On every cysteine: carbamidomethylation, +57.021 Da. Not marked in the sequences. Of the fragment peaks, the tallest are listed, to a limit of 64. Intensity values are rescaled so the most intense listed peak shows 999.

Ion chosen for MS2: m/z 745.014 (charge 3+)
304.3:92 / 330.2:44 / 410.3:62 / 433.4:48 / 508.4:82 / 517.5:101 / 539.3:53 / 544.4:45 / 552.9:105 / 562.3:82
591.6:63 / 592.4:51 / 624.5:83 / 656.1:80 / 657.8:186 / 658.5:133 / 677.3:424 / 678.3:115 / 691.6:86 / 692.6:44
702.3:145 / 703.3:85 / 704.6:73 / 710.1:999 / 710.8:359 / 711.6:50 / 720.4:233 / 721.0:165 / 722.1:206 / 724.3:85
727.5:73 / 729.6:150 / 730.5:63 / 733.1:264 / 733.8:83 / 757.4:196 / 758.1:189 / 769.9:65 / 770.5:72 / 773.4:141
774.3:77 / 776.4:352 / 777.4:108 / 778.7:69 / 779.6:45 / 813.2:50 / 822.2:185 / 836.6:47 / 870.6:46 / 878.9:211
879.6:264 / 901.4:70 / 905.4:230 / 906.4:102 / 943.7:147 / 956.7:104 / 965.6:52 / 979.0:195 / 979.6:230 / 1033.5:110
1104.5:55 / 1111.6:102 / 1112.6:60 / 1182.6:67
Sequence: EFAENEAKPIAQEVDEEER
Est. probability: 0.99
Molecular formula: C94H145N25O38; Monoisotopic mass: 2232.0182 Da; Matched intensity: 51%; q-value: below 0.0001; Neutral mass: 2232.020 Da; Stretches of unproven order: E1-F2, P9-I10, E18-R19
Annotation:
- 304.3: y_2
- 330.2: b_3-H2O
- 433.4: y_3
- 517.5: y_8++
- 552.9: y_9++
- 562.3: y_4
- 656.1: b_12-H2O++
- 657.8: y_11++
- 677.3: y_5
- 678.3: y_5 13C
- 702.3: b_6-H2O or y_18+++
- 720.4: b_6
- 722.1: y_12++
- 729.6: b_13++
- 757.4: y_13++
- 773.4: b_7-H2O
- 776.4: y_6
- 777.4: y_6 13C
- 822.2: y_14++
- 836.6: b_15++
- 878.9: y_15++
- 905.4: y_7
- 906.4: y_7 13C
- 943.7: y_16++
- 956.7: b_17-H2O++
- 965.6: b_17++
- 979.0: y_17++
- 1033.5: y_8
- 1104.5: y_9
- 1111.6: b_10-H2O
- 1182.6: b_11-H2O

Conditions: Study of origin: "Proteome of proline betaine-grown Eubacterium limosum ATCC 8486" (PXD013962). The biological material was derived from Eubacterium limosum. Sample details: strain: ATCC 8486; material: cells; medium: defined medium with 50 mM proline betaine; treatment: growth substrate proline betaine. Enzyme used for proteolysis: trypsin. Mass spectrometer: Orbitrap Fusion. The fragment scans are low resolution (about ±0.5 m/z).